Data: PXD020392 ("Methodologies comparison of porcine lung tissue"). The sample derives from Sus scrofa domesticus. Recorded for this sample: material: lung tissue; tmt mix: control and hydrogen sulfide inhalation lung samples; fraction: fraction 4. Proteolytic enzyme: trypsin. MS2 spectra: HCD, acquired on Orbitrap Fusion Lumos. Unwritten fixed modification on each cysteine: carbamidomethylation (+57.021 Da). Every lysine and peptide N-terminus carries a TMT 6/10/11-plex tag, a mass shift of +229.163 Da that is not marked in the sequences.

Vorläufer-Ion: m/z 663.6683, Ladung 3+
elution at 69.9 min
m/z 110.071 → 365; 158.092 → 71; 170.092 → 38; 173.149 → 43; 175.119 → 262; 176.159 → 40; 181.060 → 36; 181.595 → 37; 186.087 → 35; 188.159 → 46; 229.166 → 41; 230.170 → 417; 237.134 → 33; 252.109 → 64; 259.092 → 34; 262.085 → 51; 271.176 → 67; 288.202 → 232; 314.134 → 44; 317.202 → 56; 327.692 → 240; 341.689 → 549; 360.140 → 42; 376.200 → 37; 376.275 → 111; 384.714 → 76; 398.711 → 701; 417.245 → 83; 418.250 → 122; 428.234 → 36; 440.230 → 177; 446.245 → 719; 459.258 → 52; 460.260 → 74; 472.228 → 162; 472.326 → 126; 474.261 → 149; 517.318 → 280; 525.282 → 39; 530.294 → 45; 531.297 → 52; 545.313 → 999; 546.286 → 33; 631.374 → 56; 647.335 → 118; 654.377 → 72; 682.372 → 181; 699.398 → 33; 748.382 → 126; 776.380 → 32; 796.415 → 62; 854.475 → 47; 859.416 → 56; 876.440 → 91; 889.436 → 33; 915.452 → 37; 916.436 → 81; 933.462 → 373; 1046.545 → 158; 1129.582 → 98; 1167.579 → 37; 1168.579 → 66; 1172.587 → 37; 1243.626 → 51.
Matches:
#1 SEVHNM[Oxidation]LGQTTEELR (confidence 99%)
Error: -0.3 ppm | Share of listed intensity explained: 79% | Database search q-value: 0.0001 | Precursor neutral mass: 1987.983 Da | Order not shown by the fragments: none
Interpreted peaks:
m/z 110.071 → 365 immonium H; 158.092 → 71 y1-NH3; 170.092 → 38 ?; 173.149 → 43 ?; 175.119 → 262 y1; 176.159 → 40 ?; 181.060 → 36 ?; 181.595 → 37 ?; 186.087 → 35 internal GQ; 188.159 → 46 ?; 229.166 → 41 ?; 230.170 → 417 intact tag; 237.134 → 33 internal VH; 252.109 → 64 internal HN; 259.092 → 34 internal EE; 262.085 → 51 internal NM[Oxidation]; 271.176 → 67 y2-NH3; 288.202 → 232 y2; 314.134 → 44 ?; 317.202 → 56 b1; 327.692 → 240 ?; 341.689 → 549 b4++; 360.140 → 42 internal TEE; 376.200 → 37 ?; 376.275 → 111 ?; 384.714 → 76 ?; 398.711 → 701 b5++; 417.245 → 83 y3; 418.250 → 122 a2; 428.234 → 36 b2-H2O; 440.230 → 177 ?; 446.245 → 719 b2; 459.258 → 52 ?; 460.260 → 74 ?; 472.228 → 162 b6++; 472.326 → 126 ?; 474.261 → 149 ?; 517.318 → 280 a3; 525.282 → 39 ?; 530.294 → 45 ?; 531.297 → 52 ?; 545.313 → 999 b3; 546.286 → 33 y4; 631.374 → 56 ?; 647.335 → 118 y5; 654.377 → 72 a4; 682.372 → 181 b4; 699.398 → 33 ?; 748.382 → 126 y6; 776.380 → 32 ?; 796.415 → 62 b5; 854.475 → 47 ?; 859.416 → 56 y7-NH3; 876.440 → 91 y7; 889.436 → 33 ?; 915.452 → 37 y8-H2O; 916.436 → 81 y8-NH3; 933.462 → 373 y8; 1046.545 → 158 y9; 1129.582 → 98 y10-CH4SO; 1167.579 → 37 ?; 1168.579 → 66 ?; 1172.587 → 37 ?; 1243.626 → 51 y11-CH4SO.